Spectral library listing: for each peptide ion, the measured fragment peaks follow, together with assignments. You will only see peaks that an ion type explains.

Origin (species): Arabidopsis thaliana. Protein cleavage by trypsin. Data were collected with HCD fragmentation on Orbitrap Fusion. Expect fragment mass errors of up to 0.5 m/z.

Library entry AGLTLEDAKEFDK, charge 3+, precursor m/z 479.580
mz[262.2]=28 [y2]
mz[369.2]=26 [y6++]
mz[409.2]=60 [y3]
mz[427.1]=51 [y7++]
mz[473.6]=14 [precursor-H2O+++]
mz[482.2]=34 [y8-H2O++]
mz[491.1]=14 [y8++]
mz[505.7]=20 [b10-H2O++]
mz[538.3]=82 [y4]
mz[539.2]=20 [y4 13C]
mz[547.7]=42 [y9++]
mz[589.4]=50 [y10-H2O++]
mz[598.6]=92 [y10++]
mz[700.3]=18 [b7]
mz[852.4]=100 [y7]
mz[981.4]=88 [y8]
mz[982.2]=53 [y8 13C]
mz[1094.5]=36 [y9]
mz[1195.5]=13 [y10]
Match confidence: very strong

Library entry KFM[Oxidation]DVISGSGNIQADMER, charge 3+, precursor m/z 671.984
mz[435.3]=44 [y3]
mz[491.2]=13 [b9++]
mz[550.2]=18 [y4]
mz[621.4]=100 [y5]
mz[637.3]=35 [b5]
mz[749.4]=68 [y6]
mz[837.4]=14 [b7]
mz[894.5]=20 [b8]
mz[976.5]=17 [y8]
mz[1033.4]=15 [y9]
mz[1038.3]=20 [b10]
mz[1152.6]=31 [b11]
Match confidence: very strong